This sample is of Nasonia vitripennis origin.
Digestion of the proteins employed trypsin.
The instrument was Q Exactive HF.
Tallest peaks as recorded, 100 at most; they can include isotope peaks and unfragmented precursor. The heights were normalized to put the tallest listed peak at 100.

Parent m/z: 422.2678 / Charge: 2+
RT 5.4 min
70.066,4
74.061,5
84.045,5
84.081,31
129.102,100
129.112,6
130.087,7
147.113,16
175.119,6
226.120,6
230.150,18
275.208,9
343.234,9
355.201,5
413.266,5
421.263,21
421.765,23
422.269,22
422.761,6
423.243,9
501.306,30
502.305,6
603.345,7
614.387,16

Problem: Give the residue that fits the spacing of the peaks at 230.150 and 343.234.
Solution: The gap amounts to 113.084; the matching residue is leucine or isoleucine (L/I) at residue mass 113.084.

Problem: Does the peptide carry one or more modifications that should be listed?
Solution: None.

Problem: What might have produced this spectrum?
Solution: TKLPEKK
Certainty: 98%

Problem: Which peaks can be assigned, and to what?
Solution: 70.066 imm. P | 74.061 a1+ | 84.045 imm. E-H2O | 84.081 imm. K-NH3 | 129.102 y1-H2O+ | 130.087 y1-NH3+ | 147.113 y1+ | 230.150 b2+ | 275.208 y2+ | 343.234 b3+ | 413.266 p-H2O++ | 422.269 p++ | 501.306 y4+ | 502.305 y4+ M+1 | 614.387 y5+

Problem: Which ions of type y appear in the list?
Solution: y1, y2, y4 and y5.

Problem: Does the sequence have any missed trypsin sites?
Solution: Uncut after K2 and K6; total 2.